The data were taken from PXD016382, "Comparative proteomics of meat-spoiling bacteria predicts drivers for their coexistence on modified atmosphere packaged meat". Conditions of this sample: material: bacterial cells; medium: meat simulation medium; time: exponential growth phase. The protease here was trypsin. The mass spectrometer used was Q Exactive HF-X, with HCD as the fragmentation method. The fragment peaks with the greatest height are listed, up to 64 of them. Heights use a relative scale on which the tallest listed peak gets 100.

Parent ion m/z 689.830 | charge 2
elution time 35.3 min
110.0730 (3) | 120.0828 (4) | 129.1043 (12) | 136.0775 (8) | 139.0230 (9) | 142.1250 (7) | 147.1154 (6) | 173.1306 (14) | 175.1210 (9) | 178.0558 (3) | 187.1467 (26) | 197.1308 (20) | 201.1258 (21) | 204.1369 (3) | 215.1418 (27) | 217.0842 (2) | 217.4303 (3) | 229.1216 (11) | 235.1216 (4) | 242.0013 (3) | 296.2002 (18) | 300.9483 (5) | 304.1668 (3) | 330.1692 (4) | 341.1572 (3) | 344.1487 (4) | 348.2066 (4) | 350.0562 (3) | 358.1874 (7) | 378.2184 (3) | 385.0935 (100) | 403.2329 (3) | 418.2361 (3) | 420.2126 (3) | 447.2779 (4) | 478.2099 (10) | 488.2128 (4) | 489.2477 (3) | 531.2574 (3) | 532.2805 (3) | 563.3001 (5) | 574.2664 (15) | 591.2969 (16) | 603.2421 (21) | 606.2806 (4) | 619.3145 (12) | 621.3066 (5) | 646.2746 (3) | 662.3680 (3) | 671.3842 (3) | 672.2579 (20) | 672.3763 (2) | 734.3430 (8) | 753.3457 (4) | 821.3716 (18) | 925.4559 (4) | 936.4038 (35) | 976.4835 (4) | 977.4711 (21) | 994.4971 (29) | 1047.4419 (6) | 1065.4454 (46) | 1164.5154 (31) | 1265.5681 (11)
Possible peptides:
* ITVEDSDSEVER - 99%
Molecular formula: C55H91N15O26
Theoretical neutral mass: 1377.6260 Da
Share of listed intensity explained: 40%
Bond coverage: 11 of 11
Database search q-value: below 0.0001
Species: Carnobacterium divergens
Observed mass: 1377.645 Da
Explained peaks: y1 (175.1210); a2 (187.1467); b2-H2O (197.1308); b2 (215.1418); b3-H2O (296.2002); y2 (304.1668); internal TVE (330.1692); internal VED (344.1487); y3 (403.2329); y4 (532.2805); y5 (619.3145); y6 (734.3430); y7 (821.3716); y8 (936.4038); y9-H2O (1047.4419); y9 (1065.4454); y10 (1164.5154); y11 (1265.5681)